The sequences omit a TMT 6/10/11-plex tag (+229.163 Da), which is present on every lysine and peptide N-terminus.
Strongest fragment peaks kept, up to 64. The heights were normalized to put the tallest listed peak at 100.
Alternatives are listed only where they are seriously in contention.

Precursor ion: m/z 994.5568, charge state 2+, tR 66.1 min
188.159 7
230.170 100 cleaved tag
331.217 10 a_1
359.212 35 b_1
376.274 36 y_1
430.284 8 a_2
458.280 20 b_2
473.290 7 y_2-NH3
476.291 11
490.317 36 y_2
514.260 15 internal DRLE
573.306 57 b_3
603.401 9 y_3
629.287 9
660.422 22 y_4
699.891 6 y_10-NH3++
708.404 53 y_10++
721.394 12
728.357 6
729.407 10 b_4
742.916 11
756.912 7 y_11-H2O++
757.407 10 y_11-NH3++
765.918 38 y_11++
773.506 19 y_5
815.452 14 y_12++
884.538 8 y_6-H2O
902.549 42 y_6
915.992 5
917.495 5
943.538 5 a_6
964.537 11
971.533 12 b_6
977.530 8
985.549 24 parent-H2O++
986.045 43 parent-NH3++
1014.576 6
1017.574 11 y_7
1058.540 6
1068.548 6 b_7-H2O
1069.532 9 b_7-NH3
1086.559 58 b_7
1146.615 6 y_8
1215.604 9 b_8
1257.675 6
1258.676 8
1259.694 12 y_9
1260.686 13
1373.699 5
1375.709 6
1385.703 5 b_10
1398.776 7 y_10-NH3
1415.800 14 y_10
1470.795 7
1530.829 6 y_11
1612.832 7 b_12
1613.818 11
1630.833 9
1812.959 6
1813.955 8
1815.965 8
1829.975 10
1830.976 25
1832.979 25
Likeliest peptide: EVDRLEDELGINK
Confidence in the match: secure
Mass error: -0.1 ppm
Bond coverage: 12 of 12
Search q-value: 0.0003
Protein match: Isoform Embryonic of Tropomyosin-2 (Tm2, P09491-2)
Organism: Drosophila melanogaster
Residues the ladder does not order: none

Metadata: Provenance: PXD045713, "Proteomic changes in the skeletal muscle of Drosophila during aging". Sample from Drosophila melanogaster. Recorded for this sample: run type: fraction series; strain: w1118; material: thorax (skeletal muscle), male; mixed conditions: age 1 week and 8 weeks; fraction: 3. The digestion used trypsin. The instrument was Orbitrap Fusion, and the fragmentation method was HCD.